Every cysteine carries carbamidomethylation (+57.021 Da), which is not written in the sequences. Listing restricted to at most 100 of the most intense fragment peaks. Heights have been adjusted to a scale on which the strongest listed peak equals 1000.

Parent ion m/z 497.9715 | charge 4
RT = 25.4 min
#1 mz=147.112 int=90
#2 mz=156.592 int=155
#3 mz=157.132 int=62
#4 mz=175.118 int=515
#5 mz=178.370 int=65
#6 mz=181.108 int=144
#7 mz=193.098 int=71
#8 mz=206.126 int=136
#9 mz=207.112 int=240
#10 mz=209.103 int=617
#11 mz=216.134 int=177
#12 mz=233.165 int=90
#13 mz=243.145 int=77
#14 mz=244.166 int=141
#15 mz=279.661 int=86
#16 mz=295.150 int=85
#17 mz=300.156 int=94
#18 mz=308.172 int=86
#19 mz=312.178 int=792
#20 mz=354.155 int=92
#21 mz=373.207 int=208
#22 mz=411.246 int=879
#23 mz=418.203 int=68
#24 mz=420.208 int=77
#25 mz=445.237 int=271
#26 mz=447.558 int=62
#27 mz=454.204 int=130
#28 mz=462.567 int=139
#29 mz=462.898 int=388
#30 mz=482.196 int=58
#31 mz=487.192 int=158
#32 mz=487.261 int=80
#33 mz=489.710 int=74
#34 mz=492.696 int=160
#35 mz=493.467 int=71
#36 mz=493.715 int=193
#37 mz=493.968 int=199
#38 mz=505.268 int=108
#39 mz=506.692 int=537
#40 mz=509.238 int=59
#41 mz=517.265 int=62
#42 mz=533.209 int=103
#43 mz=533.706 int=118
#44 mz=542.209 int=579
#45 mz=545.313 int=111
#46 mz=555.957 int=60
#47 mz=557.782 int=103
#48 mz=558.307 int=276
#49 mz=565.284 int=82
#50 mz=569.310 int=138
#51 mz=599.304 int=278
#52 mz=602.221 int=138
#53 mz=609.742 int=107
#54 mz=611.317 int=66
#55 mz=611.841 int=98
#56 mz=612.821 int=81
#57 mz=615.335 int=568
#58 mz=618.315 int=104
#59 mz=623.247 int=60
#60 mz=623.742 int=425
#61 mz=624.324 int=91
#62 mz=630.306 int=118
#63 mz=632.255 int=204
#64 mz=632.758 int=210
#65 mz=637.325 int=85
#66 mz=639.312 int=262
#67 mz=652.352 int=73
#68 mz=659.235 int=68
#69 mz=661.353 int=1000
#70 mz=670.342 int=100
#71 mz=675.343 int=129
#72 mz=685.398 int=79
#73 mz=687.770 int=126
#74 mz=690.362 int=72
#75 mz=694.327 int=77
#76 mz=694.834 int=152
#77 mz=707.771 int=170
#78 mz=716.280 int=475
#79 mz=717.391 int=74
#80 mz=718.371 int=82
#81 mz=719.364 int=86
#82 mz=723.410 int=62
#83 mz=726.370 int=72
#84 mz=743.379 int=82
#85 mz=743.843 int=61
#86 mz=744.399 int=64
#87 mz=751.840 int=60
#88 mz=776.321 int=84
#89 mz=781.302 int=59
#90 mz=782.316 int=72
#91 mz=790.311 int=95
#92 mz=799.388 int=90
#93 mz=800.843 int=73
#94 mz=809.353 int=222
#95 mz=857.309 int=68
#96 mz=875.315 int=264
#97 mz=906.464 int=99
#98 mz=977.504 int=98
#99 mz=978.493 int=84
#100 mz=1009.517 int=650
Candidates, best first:
* HAYDDGTDHAYQGFVHR, 99%
PTMs: none | Theoretical neutral mass: 1987.8561 Da | Explained intensity: 50% | Backbone bonds with an ion: 14 of 16 | Neutral mass: 1987.857 Da
What each peak is: 156.59 -> y2(2+), 175.12 -> y1, 181.11 -> a2, 206.13 -> y3(2+), 209.10 -> b2, 279.66 -> y4(2+), 295.15 -> y2-NH3, 308.17 -> y5(2+), 312.18 -> y2, 354.16 -> b3-H2O, 411.25 -> y3, 487.19 -> b4, 493.47 -> prec-H2O(4+), 493.72 -> prec-NH3(4+), 493.97 -> prec-NH3(4+) M+1, 506.69 -> b9(2+), 533.21 -> b10-H2O(2+), 533.71 -> b10-H2O(2+) M+1, 542.21 -> b10(2+), 557.78 -> y9(2+), 602.22 -> b5, 615.34 -> y5, 623.74 -> b11(2+), 659.24 -> b6, 687.77 -> b12(2+), 694.33 -> y12(2+), 707.77 -> b13-NH3(2+), 716.28 -> b13(2+), 726.37 -> y6-NH3, 751.84 -> y13(2+), 781.30 -> b14-NH3(2+), 800.84 -> y14-NH3(2+), 809.35 -> y14(2+), 857.31 -> b8-H2O, 875.32 -> b8, 906.46 -> y7

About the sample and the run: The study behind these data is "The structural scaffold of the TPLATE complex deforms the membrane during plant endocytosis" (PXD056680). Source organism: Arabidopsis thaliana. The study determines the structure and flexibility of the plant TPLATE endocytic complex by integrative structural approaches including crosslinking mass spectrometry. The proteins were cleaved with trypsin.